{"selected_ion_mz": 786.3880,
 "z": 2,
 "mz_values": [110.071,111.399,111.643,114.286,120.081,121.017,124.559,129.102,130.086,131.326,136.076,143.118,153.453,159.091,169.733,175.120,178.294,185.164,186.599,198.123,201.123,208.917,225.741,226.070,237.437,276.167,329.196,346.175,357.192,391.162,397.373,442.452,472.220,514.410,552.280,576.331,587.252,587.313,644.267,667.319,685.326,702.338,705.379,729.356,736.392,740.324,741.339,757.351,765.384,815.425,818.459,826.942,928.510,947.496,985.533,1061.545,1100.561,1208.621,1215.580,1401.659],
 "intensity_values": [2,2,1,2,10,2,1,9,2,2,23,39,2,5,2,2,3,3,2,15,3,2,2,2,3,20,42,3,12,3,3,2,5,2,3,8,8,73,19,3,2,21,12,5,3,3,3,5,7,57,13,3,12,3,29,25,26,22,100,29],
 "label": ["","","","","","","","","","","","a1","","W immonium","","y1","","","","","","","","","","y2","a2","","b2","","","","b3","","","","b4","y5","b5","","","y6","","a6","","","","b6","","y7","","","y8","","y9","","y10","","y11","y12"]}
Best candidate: (cam)-LWDDGIIDPVDTR - 0.90
Elemental formula: C69H106N18O24 | Theoretical neutral mass: 1570.7627 Da | Error: -0.8 ppm | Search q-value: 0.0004 | Source protein: Methylcrotonoyl-CoA carboxylase beta chain, mitochondrial (Mccc2, Q3ULD5) | Position in protein: 526-538 | Precursor neutral mass: 1570.761 Da

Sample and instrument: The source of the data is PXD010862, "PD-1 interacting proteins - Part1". Sample species: Mus musculus. Conditions of this sample: material: CD4+ effector T cells; extract: Strep-Tactin affinity purification of PD-1 complexes. Digestion of the proteins employed trypsin. Instrument = Orbitrap Fusion Lumos. Fragments with a clear isotope pattern were recalculated as singly charged ions.